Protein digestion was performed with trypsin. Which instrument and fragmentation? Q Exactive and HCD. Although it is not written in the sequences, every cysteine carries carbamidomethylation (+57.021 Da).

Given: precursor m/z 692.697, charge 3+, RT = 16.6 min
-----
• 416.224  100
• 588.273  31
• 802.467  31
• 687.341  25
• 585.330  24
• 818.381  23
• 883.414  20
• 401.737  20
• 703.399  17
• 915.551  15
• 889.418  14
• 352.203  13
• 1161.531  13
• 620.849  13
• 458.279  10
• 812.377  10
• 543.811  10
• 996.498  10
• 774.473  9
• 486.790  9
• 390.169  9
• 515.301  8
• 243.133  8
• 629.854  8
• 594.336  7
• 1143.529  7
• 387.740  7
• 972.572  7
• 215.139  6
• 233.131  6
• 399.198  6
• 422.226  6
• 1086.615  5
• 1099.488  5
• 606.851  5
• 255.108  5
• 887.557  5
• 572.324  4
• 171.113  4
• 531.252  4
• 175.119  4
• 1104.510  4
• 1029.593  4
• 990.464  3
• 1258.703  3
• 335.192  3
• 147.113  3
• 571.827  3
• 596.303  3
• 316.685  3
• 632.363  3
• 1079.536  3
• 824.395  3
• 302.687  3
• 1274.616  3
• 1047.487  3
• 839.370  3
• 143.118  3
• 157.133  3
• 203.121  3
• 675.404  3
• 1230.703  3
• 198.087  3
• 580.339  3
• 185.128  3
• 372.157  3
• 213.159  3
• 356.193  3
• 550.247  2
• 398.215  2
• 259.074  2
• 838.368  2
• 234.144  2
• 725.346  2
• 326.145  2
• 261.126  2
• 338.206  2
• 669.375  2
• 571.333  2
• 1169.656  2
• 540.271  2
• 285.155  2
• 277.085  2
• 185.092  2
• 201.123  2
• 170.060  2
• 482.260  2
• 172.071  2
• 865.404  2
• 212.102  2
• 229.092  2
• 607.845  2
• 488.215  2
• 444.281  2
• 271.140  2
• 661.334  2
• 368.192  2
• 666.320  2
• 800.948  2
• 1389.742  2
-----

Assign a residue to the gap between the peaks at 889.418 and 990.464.
Between the peaks lies a gap of 101.046, matching threonine (T), for which the residue mass is 101.048.

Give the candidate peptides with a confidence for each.
1. AGHRPIAVLGGGTAMVGDPSGR (99%)

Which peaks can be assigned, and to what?
m/z 143.12: internal AV-CO
m/z 157.13: internal IA-CO
m/z 171.11: internal AV
m/z 172.07: internal GGG
m/z 175.12: y1+
m/z 185.09: internal PS
m/z 185.13: internal IA
m/z 213.16: internal VL
m/z 285.16: internal LGGG
m/z 316.69: b6++
m/z 352.20: b7++
m/z 398.22: y4-H2O+
m/z 399.20: y4-NH3+
m/z 401.74: b8++
m/z 416.22: y4+
m/z 422.23: b4+
m/z 458.28: b9++
m/z 486.79: b10++
m/z 515.30: b11++
m/z 531.25: y5+
m/z 543.81: b12++
m/z 585.33: b13-H2O++
m/z 588.27: y6+
m/z 594.34: b13++
m/z 620.85: b14-H2O++
m/z 629.85: b14++
m/z 632.36: b6+
m/z 675.40: a7+
m/z 687.34: y7+
m/z 703.40: b7+
m/z 774.47: a8+
m/z 802.47: b8+
m/z 818.38: y8+
m/z 887.56: a9+
m/z 889.42: y9+
m/z 915.55: b9+
m/z 972.57: b10+
m/z 990.46: y10+
m/z 1029.59: b11+
m/z 1047.49: y11+
m/z 1086.62: b12+
m/z 1104.51: y12+
m/z 1143.53: y13-H2O+
m/z 1161.53: y13+
m/z 1169.66: b13-H2O+
m/z 1230.70: a14+
m/z 1258.70: b14+
m/z 1274.62: y14+
m/z 1389.74: b15+